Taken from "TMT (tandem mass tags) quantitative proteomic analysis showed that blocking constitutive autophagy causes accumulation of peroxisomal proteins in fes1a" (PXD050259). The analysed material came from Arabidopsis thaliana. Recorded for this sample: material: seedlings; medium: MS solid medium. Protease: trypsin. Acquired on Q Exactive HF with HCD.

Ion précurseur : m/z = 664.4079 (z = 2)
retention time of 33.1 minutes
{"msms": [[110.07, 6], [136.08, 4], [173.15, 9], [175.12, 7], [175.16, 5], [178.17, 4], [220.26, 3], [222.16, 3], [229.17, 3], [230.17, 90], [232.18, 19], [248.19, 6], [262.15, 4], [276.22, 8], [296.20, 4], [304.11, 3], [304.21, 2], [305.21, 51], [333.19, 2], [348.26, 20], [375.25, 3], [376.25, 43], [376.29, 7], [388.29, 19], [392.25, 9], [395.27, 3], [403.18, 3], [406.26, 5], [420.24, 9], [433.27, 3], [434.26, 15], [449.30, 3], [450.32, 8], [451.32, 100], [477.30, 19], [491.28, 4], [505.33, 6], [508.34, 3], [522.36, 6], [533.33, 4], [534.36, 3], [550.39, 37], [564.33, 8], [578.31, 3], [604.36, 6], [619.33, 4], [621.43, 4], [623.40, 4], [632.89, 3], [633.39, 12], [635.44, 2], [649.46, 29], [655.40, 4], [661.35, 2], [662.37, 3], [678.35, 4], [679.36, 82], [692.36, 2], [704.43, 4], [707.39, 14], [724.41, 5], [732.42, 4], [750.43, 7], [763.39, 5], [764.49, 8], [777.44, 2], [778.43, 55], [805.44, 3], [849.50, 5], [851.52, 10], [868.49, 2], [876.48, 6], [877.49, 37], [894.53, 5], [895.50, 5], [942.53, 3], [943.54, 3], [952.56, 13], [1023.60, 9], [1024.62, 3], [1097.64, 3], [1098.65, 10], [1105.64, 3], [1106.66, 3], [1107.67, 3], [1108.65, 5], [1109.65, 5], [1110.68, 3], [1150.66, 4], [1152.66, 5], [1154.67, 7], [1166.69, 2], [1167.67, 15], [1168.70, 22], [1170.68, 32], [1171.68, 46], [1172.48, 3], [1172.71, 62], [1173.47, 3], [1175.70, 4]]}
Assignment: [+304.2071]-ATSDVVK[+304.2071], probability 0.99
Modifications: a TMTpro tag on the N-terminus and a TMTpro tag on K7; Theoretical neutral mass: 1326.8004 Da; Precursor mass error: +0.6 ppm; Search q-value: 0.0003; Neutral mass: 1326.801 Da; Stretches of unproven order: none
Peak labels:
internal TSD: 304.11
cleaved tag: 305.21
a1: 348.26
b1: 376.25
internal TSDV: 403.18
a2: 449.30
y1: 451.32
b2: 477.30
y2: 550.39
b3: 564.33
y3: 649.46
precursor-18^2: 655.40
b4-18: 661.35
b4: 679.36
a5: 750.43
y4: 764.49
b5: 778.43
a6: 849.50
y5: 851.52
b6: 877.49
y6: 952.56